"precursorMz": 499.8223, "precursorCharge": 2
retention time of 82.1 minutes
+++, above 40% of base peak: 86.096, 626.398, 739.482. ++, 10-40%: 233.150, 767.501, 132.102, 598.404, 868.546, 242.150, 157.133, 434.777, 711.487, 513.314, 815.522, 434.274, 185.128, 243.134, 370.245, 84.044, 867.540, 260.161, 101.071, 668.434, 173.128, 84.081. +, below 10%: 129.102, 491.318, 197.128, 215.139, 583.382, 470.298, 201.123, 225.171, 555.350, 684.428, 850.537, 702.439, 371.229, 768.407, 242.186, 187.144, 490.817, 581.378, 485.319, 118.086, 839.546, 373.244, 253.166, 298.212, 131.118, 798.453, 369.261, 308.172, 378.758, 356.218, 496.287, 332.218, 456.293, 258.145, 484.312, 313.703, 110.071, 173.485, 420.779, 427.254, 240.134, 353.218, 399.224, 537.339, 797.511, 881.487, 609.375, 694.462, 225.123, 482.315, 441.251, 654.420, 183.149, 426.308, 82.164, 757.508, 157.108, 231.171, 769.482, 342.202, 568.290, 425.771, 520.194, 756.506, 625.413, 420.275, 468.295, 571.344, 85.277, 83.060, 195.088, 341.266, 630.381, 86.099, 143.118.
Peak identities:
132.102: y1
260.161: y2
373.244: y3
630.381: y6
369.261: b3
456.293: b4
513.314: b5
626.398: b6
313.703: b6^2
739.482: b7
370.245: b7^2
867.540: b8
434.274: b8^2
242.150: y2-H2O
243.134: y2-NH3
356.218: y3-NH3
253.166: b2-NH3
496.287: b5-NH3
609.375: b6-NH3
341.266: a3
485.319: a5
598.404: a6
711.487: a7
839.546: a8
490.817: parent-H2O^2
240.134: int(SGL-H2O)
258.145: int(SGL)
371.229: int(SGLL)
84.044: immonium Q-NH3
86.096: immonium L/I
101.071: immonium Q
Peptide: RLVSGLLQL
Probability correct: 99%
Modifications: none | Molecular formula: C45H83N13O12 | Mass error: +1.6 ppm | Intensity explained: 58% | Protein: Mini-chromosome maintenance complex-binding protein (MCMBP, Q9BTE3) | Species: Homo sapiens | Residues whose order the peaks leave open: R1-V3

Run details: Sample species: Homo sapiens. Recorded for this sample: run type: fraction series; strain: SK-N-MC expressing HLA-A*02:01; material: cells; health: Ewing sarcoma; treatment: interferon gamma; dose: 100 IU/mL; time: 24 h; extract: HLA class I peptides (bb7.2 immunoprecipitation); fraction: 1. The peptides under study were measured in the absence of a protease digestion step. How were the spectra acquired? On Orbitrap Fusion, using HCD.